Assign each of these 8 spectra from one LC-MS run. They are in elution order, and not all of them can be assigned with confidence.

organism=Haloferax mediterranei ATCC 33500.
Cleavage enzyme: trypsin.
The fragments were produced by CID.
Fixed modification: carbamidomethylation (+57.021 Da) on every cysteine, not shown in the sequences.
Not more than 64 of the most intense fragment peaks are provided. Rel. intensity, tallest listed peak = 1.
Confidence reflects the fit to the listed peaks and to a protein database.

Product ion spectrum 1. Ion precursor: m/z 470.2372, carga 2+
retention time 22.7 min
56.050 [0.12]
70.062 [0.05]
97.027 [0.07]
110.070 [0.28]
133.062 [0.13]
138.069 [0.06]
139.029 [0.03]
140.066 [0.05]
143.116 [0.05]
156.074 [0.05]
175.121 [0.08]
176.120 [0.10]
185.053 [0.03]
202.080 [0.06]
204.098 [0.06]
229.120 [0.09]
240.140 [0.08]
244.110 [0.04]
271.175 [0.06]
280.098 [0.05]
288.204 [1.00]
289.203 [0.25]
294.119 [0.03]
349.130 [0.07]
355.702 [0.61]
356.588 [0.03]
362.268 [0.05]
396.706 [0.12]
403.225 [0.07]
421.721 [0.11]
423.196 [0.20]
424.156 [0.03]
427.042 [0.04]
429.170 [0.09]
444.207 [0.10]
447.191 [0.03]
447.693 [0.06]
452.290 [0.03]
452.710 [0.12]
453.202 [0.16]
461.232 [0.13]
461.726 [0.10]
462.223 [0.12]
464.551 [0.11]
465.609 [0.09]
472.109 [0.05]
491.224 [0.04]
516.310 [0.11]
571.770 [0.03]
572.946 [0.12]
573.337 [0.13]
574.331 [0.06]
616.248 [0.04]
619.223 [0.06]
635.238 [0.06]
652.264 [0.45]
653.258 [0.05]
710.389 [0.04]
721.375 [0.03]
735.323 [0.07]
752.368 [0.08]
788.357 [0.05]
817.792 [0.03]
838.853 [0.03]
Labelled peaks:
ion	m/z
y(1) +R	175.121
y(2) +L	288.204
y(3) +D	403.225
y(4) +I	516.310
y(5) +G	573.337
y(6) +H	710.389
y(6)²⁺	355.702
b(4)	424.156
b(6) +ID	652.264
y(2)-NH3	271.175
b(3)-H2O	349.130
b(6)-NH3	635.238
a(2)	202.080
prec-H2O²⁺	461.232
prec-NH3²⁺	461.726
int. DHGI	423.196
immonium H	110.070
Rank 1: NDHGIDLR (very strong)
Backbone bonds with an ion: 6 of 7
Observed mass: 938.460 Da

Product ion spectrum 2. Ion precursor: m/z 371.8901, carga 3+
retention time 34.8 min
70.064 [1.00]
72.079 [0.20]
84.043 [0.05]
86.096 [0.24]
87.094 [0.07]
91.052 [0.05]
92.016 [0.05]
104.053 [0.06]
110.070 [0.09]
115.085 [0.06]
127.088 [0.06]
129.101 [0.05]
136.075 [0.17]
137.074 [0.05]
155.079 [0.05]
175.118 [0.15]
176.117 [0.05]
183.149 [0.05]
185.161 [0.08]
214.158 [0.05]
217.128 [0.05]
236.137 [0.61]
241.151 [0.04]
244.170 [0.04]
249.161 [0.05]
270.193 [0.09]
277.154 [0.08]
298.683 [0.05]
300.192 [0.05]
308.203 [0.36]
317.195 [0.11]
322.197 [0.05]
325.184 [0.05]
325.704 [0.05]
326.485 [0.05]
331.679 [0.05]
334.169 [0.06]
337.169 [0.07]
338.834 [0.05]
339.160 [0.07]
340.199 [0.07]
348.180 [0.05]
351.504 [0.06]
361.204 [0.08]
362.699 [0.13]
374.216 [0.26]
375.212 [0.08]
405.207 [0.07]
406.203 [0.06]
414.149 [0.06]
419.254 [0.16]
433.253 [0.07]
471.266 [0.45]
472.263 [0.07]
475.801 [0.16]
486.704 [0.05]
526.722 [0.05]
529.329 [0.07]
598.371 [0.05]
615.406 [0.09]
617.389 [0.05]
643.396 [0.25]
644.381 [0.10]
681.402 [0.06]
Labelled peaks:
ion	m/z
y(1) +R	175.118
y(3) +AA	317.195
y(4) +G	374.216
y(5) +P	471.266
y(5)²⁺	236.137
y(7) +PL	681.402
y(8)²⁺ +R	419.254
y(9)²⁺ +L	475.801
b(2) +YL	277.154
b(3) +R	433.253
b(3)²⁺	217.128
b(5) +PL	643.396
b(5)²⁺	322.197
a(2)	249.161
int. LR	270.193
immonium P	70.064
immonium L/I	86.096
immonium Y	136.075
Rank 1: YLRPLPGAAR (very strong)
Backbone bonds with an ion: 7 of 9
Observed mass: 1112.648 Da

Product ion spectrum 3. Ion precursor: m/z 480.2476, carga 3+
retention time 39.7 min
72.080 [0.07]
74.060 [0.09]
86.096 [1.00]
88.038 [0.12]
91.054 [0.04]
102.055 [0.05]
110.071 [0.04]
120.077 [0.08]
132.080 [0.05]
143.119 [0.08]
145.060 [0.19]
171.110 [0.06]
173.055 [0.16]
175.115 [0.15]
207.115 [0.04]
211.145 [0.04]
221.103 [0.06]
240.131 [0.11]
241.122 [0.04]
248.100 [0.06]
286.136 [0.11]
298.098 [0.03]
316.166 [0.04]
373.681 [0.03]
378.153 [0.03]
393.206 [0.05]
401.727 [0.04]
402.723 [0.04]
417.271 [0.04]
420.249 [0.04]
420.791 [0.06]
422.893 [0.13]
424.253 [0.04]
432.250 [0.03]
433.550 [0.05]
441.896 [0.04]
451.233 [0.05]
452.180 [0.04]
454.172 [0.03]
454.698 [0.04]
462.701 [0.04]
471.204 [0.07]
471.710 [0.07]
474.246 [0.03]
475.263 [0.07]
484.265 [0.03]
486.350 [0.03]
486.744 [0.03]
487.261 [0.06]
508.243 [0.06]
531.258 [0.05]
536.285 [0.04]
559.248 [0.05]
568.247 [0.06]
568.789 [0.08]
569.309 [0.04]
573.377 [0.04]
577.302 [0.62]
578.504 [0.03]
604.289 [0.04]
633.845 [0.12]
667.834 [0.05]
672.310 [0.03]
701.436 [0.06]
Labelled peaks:
ion	m/z
y(5)	573.377
y(6) +Q	701.436
y(8)²⁺ +EH	484.265
y(10)²⁺ +GE	577.302
y(11)²⁺ +L	633.845
b(2) +DG	173.055
b(3) +L	286.136
y(8)-H2O²⁺	475.263
y(10)-NH3²⁺	568.789
a(1)	88.038
a(2)	145.060
prec-H2O³⁺	474.246
immonium V	72.080
immonium L/I	86.096
immonium E	102.055
immonium H	110.071
Rank 1: DGLGEEHQSLVVR (strong)
Backbone bonds with an ion: 5 of 12
Observed mass: 1437.721 Da

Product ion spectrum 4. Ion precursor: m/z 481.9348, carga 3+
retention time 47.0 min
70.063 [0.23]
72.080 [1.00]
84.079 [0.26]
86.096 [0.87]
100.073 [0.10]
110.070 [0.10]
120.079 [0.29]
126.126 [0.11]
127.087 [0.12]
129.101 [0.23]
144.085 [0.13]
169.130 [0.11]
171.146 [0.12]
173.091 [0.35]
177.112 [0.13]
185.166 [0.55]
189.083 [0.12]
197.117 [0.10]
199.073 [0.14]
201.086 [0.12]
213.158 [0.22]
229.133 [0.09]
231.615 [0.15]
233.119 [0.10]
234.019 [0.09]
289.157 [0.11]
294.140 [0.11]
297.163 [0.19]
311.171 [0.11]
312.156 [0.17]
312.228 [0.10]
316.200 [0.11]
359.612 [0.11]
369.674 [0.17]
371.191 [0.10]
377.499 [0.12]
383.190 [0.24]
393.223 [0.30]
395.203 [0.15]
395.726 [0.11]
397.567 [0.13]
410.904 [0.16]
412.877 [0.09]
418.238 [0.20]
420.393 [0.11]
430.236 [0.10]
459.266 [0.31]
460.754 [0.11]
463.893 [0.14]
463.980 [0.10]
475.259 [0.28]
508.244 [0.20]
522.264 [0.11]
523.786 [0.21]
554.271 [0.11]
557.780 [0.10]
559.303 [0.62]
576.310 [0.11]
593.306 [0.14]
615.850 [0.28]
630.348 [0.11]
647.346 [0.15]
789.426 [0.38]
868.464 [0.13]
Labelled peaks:
ion	m/z
y(4)	418.238
y(5) +G	475.259
y(6) +T	576.310
y(7) +A	647.346
b(2) +VI	213.158
b(3) +V	312.228
b(9)	868.464
y(2)-NH3	229.133
y(9)-H2O²⁺	393.223
y(11)-H2O²⁺	508.244
y(12)-H2O²⁺	557.780
a(2)	185.166
immonium V	72.080
immonium L/I	86.096
Rank 1: VIVVDDGVATGATAR (strong)
Backbone bonds with an ion: 6 of 14
Observed mass: 1442.783 Da

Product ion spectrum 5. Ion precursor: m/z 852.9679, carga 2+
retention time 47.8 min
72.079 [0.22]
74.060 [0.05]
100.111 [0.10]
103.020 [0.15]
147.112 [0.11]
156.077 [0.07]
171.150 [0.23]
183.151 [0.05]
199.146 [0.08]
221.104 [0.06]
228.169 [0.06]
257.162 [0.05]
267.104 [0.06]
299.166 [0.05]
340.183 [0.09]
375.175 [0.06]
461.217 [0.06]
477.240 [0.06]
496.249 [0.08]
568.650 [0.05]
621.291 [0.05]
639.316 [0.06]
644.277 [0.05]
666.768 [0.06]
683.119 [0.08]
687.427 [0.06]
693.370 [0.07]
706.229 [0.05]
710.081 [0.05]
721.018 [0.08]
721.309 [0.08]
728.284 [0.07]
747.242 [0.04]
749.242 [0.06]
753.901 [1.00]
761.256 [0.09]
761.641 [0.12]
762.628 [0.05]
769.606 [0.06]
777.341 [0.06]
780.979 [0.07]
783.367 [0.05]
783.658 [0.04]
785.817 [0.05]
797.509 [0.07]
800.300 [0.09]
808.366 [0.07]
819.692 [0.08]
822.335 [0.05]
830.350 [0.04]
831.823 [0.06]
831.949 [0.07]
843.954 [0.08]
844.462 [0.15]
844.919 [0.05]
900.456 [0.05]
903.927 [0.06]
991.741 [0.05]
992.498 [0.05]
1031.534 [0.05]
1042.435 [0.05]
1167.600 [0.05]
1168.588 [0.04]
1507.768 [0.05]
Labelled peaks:
ion	m/z
y(1) +K	147.112
y(12)	1167.600
y(15)²⁺ +PIE	753.901
b(2) +VV	199.146
a(2)	171.150
prec-H2O²⁺	843.954
prec-NH3²⁺	844.462
immonium V	72.079
immonium T	74.060
Rank 1: VVPIEHTENLGAGGAIK (weak)
Observed mass: 1703.921 Da

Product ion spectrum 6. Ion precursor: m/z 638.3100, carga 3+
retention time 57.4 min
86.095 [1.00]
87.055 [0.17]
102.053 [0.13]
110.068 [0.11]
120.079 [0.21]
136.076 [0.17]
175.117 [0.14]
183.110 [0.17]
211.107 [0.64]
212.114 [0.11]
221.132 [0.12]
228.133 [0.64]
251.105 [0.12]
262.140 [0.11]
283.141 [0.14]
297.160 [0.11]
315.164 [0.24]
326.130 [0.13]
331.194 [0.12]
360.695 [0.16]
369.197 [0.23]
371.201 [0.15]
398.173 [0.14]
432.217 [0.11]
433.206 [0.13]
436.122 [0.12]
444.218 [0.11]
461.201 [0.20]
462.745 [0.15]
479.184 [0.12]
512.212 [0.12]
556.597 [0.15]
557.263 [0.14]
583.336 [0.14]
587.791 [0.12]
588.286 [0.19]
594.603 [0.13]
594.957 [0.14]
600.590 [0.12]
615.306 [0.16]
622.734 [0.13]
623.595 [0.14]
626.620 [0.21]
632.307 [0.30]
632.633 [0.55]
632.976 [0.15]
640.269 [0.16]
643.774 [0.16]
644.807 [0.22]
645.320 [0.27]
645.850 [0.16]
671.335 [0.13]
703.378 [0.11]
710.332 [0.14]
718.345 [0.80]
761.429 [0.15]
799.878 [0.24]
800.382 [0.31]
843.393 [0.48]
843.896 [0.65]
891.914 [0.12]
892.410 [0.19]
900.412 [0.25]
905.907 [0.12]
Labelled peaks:
ion	m/z
y(1) +R	175.117
y(3) +HG	369.197
y(5) +TI	583.336
y(6)²⁺ +H	360.695
y(8)²⁺ +GF	462.745
y(10)²⁺ +SY	587.791
y(11)²⁺ +N	644.807
y(12)²⁺ +F	718.345
y(13)²⁺ +Y	799.878
y(14)²⁺ +S	843.393
y(15)²⁺ +N	900.412
b(2) +LN	228.133
b(3) +S	315.164
y(15)-NH3²⁺	891.914
b(2)-NH3	211.107
b(3)-H2O	297.160
b(4)-NH3	461.201
prec-H2O³⁺	632.307
prec-NH3³⁺	632.633
int. NSYF	512.212
immonium L/I	86.095
immonium N	87.055
immonium F	120.079
immonium Y	136.076
y(13)²⁺ 13C	800.382
y(14)²⁺ 13C	843.896
y(15)-NH3²⁺ 13C	892.410
Rank 1: LNSYFNSYGFHTIHGR (very strong)
Backbone bonds with an ion: 11 of 15
Observed mass: 1911.908 Da

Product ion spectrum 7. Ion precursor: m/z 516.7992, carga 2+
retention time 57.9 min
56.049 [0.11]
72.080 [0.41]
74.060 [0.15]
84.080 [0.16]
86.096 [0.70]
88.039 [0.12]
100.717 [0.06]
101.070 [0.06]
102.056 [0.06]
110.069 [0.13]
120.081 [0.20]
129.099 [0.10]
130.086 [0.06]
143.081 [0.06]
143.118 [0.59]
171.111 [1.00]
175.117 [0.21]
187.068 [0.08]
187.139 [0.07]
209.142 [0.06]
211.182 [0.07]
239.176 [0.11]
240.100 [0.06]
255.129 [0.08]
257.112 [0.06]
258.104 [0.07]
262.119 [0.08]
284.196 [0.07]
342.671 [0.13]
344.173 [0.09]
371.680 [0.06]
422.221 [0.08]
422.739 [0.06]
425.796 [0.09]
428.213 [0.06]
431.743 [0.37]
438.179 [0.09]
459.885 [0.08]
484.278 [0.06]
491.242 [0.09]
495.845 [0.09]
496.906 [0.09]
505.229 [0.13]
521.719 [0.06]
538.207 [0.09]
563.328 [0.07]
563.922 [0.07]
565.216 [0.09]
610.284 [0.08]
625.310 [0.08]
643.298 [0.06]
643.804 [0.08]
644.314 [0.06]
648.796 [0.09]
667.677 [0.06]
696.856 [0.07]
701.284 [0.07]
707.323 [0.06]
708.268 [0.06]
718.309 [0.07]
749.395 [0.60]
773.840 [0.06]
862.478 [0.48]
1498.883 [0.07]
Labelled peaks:
ion	m/z
y(1) +R	175.117
y(4) +QFI	563.328
y(6) +GE	749.395
y(7) +I	862.478
y(7)²⁺	431.743
b(2) +AV	171.111
b(3) +I	284.196
y(7)-H2O²⁺	422.739
a(2)	143.118
int. IGEQ	428.213
immonium V	72.080
immonium L/I	86.096
immonium Q	101.070
immonium E	102.056
immonium F	120.081
Rank 1: AVIGEQFIR (strong)
Backbone bonds with an ion: 4 of 8
Observed mass: 1031.584 Da

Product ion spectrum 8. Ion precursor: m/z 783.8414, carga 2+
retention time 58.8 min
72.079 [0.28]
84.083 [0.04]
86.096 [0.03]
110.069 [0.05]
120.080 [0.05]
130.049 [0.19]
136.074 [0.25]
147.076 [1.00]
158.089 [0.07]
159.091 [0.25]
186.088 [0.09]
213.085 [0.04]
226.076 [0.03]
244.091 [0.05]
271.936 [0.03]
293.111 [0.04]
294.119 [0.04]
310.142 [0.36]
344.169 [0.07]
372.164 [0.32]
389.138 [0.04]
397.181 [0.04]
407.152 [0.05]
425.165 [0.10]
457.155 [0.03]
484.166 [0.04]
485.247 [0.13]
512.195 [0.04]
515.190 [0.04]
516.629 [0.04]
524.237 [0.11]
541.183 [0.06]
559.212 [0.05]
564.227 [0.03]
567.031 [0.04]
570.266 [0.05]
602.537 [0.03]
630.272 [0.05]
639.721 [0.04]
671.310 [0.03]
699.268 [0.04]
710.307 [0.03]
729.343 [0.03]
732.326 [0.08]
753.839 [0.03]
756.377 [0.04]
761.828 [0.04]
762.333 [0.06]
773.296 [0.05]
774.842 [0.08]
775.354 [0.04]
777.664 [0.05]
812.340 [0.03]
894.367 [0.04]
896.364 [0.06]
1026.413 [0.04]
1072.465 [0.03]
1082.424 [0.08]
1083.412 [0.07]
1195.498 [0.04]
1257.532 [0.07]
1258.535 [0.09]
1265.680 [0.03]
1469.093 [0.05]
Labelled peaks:
ion	m/z
y(1) +Q	147.076
y(2) +Y	310.142
y(3) +D	425.165
y(4) +V	524.237
y(6) +GE	710.307
y(8) +GE	896.364
y(10) +GE	1082.424
y(11) +I	1195.498
b(2) +NA	186.088
b(3) +W	372.164
b(4) +I	485.247
b(6) +GE	671.310
b(12)	1257.532
y(1)-NH3	130.049
y(2)-NH3	293.111
y(3)-H2O	407.152
b(10)-NH3	1026.413
a(3)	344.169
prec-H2O²⁺	774.842
int. GEG	244.091
immonium V	72.079
immonium L/I	86.096
immonium Y	136.074
immonium W	159.091
b(12) 13C	1258.535
Rank 1: NAWIGEGEGEVDYQ (very strong)
Backbone bonds with an ion: 9 of 13
Observed mass: 1565.668 Da